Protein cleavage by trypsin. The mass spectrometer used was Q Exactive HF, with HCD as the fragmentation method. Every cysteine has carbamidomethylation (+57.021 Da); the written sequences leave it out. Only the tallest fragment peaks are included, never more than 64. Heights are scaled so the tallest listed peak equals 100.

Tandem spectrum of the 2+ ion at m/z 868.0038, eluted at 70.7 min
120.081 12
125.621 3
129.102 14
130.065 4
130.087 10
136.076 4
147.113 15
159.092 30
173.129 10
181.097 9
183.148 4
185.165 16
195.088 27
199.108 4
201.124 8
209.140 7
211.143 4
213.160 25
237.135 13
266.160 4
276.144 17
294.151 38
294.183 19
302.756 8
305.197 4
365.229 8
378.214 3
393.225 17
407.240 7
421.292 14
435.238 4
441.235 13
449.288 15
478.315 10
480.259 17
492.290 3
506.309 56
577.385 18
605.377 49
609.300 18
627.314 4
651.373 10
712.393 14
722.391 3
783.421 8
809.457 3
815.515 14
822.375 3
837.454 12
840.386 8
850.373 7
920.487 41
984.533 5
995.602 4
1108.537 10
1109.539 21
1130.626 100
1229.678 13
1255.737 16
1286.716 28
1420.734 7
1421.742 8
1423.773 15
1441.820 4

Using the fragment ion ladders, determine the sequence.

The 2+ precursor at m/z 868.0038 corresponds to a neutral mass of 1733.993 Da.

Starting from water plus a proton (19.018), the y series reads from the C-terminus:
y1 147.113: +128.095 = K
y2 294.183: +147.070 = F
y3 480.259: +186.076 = W
y4 609.300: +129.041 = E
y5 722.391: +113.091 = L/I
y7 920.487: +198.096 = a gap, perhaps P + T
y9 1130.626: +210.139 = a gap, perhaps L/I + P
y ion 1286.716: +156.090 = a gap, perhaps R, or G + V
y ion 1423.773: +137.057 = H
MH+ exceeds the last y ion by 311.23, corresponding to a gap that this step does not resolve

In the b series, reading runs from the N-terminus and begins at a proton (1.007):
b2 213.160: +212.153 = a gap, perhaps L/I + V
b4 449.288: +236.128 = a gap, perhaps H + V
b5 506.309: +57.021 = G
b6 605.377: +99.068 = V
b8 815.515: +210.138 = a gap, perhaps L/I + P
b ion 1255.737: +440.222 = a gap that this step does not resolve
b ion 1441.820: +186.083 = W
From the last b ion to the whole peptide (MH+, less water): 275.17 = a gap, perhaps F + K

Between the cleavages of b 213.160 and y 1423.773, by the precursor mass: 99.07 = V

Sequence with mass gaps: [gap 212.153]VHGV[gap 210.138][gap 198.096]LEWFK. Read L as L or I.

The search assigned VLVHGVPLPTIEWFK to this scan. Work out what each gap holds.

VL accounts for the 212.153 gap (calc. 212.152).
PL accounts for the 210.138 gap (calc. 210.137).
PT accounts for the 198.096 gap (calc. 198.100).
Whole peptide: calculated 1733.987 Da, measured 1733.993.

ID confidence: 0.99
Annotation:
| m/z | ion |
|---|---|
| 147.113 | y1 |
| 294.183 | y2 |
| 480.259 | y3 |
| 609.300 | y4 |
| 722.391 | y5 |
| 920.487 | y7 |
| 1130.626 | y9 |
| 1286.716 | y11 |
| 1423.773 | y12 |
| 712.393 | y12 2+ |
| 213.160 | b2 |
| 449.288 | b4 |
| 506.309 | b5 |
| 605.377 | b6 |
| 815.515 | b8 |
| 1255.737 | b12 |
| 1441.820 | b13 |
| 129.102 | y1-H2O |
| 130.087 | y1-NH3 |
| 809.457 | y14-H2O 2+ |
| 995.602 | b10-H2O |
| 185.165 | a2 |
| 421.292 | a4 |
| 478.315 | a5 |
| 577.385 | a6 |
| 181.097 | internal PT-H2O |
| 183.148 | internal PL-CO |
| 195.088 | internal HG |
| 199.108 | internal PT |
| 209.140 | internal VH-CO |
| 211.143 | internal PL |
| 237.135 | internal VH |
| 393.225 | internal VHGV |
| 407.240 | internal LVHG |
| 441.235 | internal PTIE |
| 627.314 | internal PTIEW |
| 651.373 | internal PLPTIE |
| 120.081 | immonium F |
| 159.092 | immonium W |